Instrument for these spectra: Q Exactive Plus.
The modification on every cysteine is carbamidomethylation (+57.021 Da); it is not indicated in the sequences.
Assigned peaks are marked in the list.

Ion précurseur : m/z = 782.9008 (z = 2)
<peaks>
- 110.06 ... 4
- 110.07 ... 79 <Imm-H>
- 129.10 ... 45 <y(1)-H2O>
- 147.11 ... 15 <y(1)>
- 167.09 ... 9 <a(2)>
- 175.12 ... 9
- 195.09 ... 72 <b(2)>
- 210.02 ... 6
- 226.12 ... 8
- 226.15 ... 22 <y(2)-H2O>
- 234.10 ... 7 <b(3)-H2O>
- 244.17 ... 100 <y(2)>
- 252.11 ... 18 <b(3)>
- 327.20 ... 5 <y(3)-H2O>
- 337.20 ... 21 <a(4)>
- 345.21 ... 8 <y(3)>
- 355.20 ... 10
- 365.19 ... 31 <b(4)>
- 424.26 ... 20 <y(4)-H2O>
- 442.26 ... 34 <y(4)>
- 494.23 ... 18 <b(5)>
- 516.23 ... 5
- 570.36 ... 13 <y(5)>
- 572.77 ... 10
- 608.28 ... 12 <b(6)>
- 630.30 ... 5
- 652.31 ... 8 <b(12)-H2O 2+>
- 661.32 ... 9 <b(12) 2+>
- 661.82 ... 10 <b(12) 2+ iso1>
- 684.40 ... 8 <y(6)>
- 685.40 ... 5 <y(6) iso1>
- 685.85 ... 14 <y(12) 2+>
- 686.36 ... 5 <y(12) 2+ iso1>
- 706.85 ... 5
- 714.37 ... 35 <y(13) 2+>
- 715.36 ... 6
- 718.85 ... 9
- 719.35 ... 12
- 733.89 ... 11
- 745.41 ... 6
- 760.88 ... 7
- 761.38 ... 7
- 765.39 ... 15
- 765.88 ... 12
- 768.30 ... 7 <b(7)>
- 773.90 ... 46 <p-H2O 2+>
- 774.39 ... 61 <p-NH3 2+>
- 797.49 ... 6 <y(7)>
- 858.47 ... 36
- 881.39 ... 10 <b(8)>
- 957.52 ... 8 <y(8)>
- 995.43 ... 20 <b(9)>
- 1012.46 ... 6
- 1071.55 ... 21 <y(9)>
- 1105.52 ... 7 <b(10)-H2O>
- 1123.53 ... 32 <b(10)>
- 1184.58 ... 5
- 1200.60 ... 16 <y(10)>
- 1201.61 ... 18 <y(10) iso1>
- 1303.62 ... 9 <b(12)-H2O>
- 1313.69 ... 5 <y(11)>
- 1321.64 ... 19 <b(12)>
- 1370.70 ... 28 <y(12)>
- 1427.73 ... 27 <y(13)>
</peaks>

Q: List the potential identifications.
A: HGGIENCLNKPTPK (near certain, 99%)

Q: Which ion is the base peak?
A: m/z 244.17 is due to y(2), that is, the last 2 residues (PK), charge 1+.

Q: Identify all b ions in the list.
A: b2, b3, b4, b5, b6, b7, b8, b9, b10 and b12.

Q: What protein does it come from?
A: Protein Jumonji (Jarid2, Q62315), residues 1202 to 1215.